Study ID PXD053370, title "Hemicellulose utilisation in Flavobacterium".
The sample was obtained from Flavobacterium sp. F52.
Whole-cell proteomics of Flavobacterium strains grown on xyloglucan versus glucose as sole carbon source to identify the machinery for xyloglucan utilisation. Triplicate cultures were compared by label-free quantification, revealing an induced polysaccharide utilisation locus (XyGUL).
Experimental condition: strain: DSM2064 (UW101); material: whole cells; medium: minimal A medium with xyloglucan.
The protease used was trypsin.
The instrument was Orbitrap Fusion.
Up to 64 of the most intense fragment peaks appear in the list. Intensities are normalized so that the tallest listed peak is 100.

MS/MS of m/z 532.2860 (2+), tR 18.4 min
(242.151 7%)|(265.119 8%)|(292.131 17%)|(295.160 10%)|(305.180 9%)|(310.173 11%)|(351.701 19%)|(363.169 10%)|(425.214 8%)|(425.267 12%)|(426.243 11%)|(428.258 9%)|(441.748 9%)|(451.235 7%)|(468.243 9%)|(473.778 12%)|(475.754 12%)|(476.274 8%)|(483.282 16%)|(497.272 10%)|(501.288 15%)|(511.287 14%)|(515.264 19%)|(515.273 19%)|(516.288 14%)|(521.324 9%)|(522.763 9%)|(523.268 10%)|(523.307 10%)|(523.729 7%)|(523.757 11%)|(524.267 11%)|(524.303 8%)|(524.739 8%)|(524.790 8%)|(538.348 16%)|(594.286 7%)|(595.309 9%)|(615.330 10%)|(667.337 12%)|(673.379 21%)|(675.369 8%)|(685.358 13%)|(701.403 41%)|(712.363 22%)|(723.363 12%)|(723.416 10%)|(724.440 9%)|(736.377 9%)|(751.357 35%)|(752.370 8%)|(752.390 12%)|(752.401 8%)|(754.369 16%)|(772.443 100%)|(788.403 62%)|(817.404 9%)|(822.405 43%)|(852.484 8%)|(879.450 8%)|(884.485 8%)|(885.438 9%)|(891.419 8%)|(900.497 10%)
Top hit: YQAYIIHR (confidence 99%)
Mods: none; Calculated monoisotopic mass: 1062.5611 Da; Explained intensity: 24%; Backbone bonds with an ion: 6 of 7; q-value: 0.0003; Neutral mass: 1062.557 Da; Order not fixed by the main ion series: H7-R8
What each peak is:
- 292.131: b2
- 363.169: b3
- 425.267: y3
- 521.324: y4-NH3
- 538.348: y4
- 701.403: y5
- 752.401: b6
- 772.443: y6
- 900.497: y7